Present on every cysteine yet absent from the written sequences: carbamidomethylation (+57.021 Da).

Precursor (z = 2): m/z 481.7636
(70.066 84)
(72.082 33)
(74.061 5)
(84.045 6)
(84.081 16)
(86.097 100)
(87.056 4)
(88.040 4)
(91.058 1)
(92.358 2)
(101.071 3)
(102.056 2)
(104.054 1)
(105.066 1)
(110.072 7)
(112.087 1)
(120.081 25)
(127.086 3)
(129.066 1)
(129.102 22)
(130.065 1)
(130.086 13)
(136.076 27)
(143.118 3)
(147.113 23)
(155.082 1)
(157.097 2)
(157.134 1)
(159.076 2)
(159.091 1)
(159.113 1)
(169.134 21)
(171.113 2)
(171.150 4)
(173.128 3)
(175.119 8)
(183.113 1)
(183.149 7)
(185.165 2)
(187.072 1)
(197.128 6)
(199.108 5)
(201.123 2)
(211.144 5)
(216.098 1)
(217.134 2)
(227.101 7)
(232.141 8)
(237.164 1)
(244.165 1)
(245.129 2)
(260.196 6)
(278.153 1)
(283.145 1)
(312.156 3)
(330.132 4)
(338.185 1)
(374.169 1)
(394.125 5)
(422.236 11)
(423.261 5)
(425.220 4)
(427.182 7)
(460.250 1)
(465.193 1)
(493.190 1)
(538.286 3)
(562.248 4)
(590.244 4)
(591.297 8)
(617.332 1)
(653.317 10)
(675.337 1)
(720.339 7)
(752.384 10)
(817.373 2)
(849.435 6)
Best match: LPVDDYLK (99%)
Modifications: none
Molecular formula: C45H71N9O14
Theoretical neutral mass: 961.5120 Da
Precursor mass error: +0.6 ppm
Cleavages seen: 7 of 7
Precursor neutral mass: 961.513 Da
Residues the ladder does not order: none
Marked peaks: 86.097: Imm-L/I, 70.066: Imm-P, 72.082: Imm-V, 136.076: Imm-Y, 147.113: y1, 129.102: y1-H2O, 169.134: internal PV-CO, 84.081: Imm-K-NH3, 130.086: y1-NH3, 653.317: y5, 752.384: y6, 427.182: internal PVDD, 183.149: a2, 197.128: internal PV, 260.196: y2, 849.435: y7, 394.125: internal DDY, 211.144: b2, 423.261: y3, 425.220: y7++, 330.132: internal VDD, 88.040: Imm-D, 590.244: internal PVDDY, 312.156: internal PVD, 538.286: y4, 493.190: internal VDDY

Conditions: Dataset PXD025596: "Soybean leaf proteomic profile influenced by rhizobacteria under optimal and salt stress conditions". The analysed material came from Glycine max. Sample conditions: material: leaf; setting: growth chamber, vermiculite; time: 28 days after planting. The peptides come from proteins digested with trypsin. For these measurements the instrument was Q Exactive HF.